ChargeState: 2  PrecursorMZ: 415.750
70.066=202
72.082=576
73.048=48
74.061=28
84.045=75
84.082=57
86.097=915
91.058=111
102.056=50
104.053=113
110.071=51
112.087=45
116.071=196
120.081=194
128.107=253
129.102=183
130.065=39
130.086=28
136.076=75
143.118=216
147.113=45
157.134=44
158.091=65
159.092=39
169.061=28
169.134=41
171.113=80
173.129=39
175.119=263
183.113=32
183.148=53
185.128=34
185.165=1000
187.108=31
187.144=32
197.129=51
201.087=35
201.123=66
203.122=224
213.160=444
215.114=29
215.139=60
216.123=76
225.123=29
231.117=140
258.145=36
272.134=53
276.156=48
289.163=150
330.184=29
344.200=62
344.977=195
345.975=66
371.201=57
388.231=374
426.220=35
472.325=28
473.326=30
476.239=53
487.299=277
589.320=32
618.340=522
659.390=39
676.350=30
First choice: LVMVVGGR
P(correct): 99%
Lower-ranked matches: none found
Mods: none; Molecular formula: C36H67N11O9S; Calculated monoisotopic mass: 829.4844 Da; Intensity explained: 62%; Source protein: CdaR GGDEF-like domain-containing protein (FRAAL5667, Q0RE15); Species: Frankia alni; Order not fixed by the main ion series: L1-V2
Assignments: a2 (185.165), L/I immonium (86.097), V immonium (72.082), y6 (618.340), b2 (213.160), y4 (388.231), y5 (487.299), y1 (175.119), int. VM-CO (203.122), y3 (289.163), int. VM (231.117), M immonium (104.053), y1-NH3 (158.091), b3 (344.200), y4-NH3 (371.201), y3-NH3 (272.134), R-NH3 immonium (112.087), int. VMV (330.184), y2-NH3 (215.114)

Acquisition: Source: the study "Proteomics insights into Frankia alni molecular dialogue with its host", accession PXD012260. The sample derives from Frankia alni ACN14a. Recorded for this sample: strain: ACN14a. Proteolysis: trypsin. The data come from Q Exactive.